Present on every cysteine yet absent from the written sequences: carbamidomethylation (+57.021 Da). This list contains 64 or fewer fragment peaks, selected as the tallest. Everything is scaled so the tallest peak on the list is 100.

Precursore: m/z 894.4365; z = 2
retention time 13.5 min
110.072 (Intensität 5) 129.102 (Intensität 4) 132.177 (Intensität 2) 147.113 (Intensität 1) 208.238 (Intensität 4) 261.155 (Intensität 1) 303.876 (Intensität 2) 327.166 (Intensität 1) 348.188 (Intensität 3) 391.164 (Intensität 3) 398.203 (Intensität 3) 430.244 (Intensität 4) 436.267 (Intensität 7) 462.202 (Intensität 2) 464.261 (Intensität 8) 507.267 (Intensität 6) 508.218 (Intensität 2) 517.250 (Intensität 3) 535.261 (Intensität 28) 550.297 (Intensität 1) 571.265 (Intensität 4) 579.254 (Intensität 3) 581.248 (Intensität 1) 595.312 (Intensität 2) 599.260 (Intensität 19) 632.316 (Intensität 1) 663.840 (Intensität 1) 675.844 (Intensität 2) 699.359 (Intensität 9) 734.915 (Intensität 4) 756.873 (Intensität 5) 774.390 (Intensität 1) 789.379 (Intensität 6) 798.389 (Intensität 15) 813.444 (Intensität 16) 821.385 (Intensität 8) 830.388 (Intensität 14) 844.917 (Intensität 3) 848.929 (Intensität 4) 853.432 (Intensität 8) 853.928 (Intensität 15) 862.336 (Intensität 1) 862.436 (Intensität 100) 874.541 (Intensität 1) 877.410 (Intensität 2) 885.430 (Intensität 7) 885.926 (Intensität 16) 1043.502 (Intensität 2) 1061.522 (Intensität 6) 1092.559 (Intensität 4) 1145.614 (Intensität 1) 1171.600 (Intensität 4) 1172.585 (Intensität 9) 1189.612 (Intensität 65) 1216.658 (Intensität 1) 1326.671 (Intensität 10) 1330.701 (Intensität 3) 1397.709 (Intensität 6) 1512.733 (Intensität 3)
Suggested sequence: KM(ox)DAHPPRLFACSNK (prob. 99%)
Mods: oxidation on M2 | Molecular formula: C76H122N24O22S2 | Monoisotopic mass: 1786.8607 Da | Mass error: -1.3 ppm | Precursor neutral mass: 1786.858 Da | Residues whose order the peaks leave open: P7-F10
Interpreted peaks:
prec-CH4SO 2+: 862.436
y10: 1189.612
b5-CH4SO: 535.261
b5: 599.260
prec-NH3 2+: 885.926
y14-CH4SO 2+: 798.389
y14 2+: 830.388
y11: 1326.671
y12 2+: 699.359
y10-NH3: 1172.585
b14 2+: 821.385
prec-H2O 2+: 885.430
y12: 1397.709
y13 2+: 756.873
immonium H: 110.072
y1-H2O: 129.102
y9: 1092.559
a5: 571.265
y10-H2O: 1171.600
y3: 348.188
b3: 391.164
y13: 1512.733
y5: 579.254
b4-CH4SO: 398.203
b4: 462.202
y4: 508.218
y10 2+: 595.312
b5-H2O: 581.248
y2: 261.155
y11 2+: 663.840
b3-CH4SO: 327.166
b11-CH4SO: 1216.658
b10-CH4SO: 1145.614
y1: 147.113
b11-NH3 2+: 632.316

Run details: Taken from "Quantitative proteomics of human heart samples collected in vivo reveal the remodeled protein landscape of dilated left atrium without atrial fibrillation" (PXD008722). The specimen is from Homo sapiens. Experimental condition: material: right atrium biopsy; clinical group: mitral valve regurgitation; fraction: 8. The proteins were cleaved with trypsin. The instrument in this experiment was Q Exactive; ions were fragmented by HCD.